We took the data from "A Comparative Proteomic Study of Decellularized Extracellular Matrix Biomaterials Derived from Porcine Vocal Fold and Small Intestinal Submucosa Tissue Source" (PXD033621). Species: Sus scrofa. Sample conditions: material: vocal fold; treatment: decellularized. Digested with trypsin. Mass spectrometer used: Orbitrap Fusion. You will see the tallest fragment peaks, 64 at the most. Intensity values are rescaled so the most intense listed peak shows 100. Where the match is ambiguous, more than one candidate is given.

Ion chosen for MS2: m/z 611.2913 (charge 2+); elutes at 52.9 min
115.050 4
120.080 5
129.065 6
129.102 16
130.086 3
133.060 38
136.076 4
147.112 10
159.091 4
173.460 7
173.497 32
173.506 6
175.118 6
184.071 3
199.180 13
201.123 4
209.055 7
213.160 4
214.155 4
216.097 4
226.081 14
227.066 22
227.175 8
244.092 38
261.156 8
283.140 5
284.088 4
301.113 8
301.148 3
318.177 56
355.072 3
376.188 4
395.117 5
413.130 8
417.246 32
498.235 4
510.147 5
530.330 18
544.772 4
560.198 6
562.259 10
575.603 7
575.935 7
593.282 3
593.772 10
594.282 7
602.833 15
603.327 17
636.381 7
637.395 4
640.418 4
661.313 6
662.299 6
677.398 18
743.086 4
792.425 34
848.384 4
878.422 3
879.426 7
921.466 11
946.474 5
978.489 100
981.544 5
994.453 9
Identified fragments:
* 147.112 = y1
* 261.156 = y2
* 318.177 = y3
* 417.246 = y4
* 530.330 = y5
* 677.398 = y6
* 792.425 = y7
* 921.466 = y8
* 978.489 = y9
* 244.092 = b2
* 301.113 = b3
* 129.102 = y1-H2O
* 130.086 = y1-NH3
* 301.148 = y3-NH3
* 544.772 = y10-H2O++
* 226.081 = b2-H2O
* 227.066 = b2-NH3
* 284.088 = b3-NH3
* 413.130 = b4-NH3
* 216.097 = a2
* 213.160 = internal-LV
* 376.188 = internal-DFL
* 120.080 = F immonium
Call: DQGEDFLVGNK, firm
Mods: none; Calculated mass: 1220.5673 Da; Mass error: +0.6 ppm; Share of listed intensity explained: 58%; Bonds covered: 9 of 10; From protein: Glutathione S-transferase (LOC100510917, A0A8D1KF14); Location: 142-152; Order not fixed by the main ion series: D1-Q2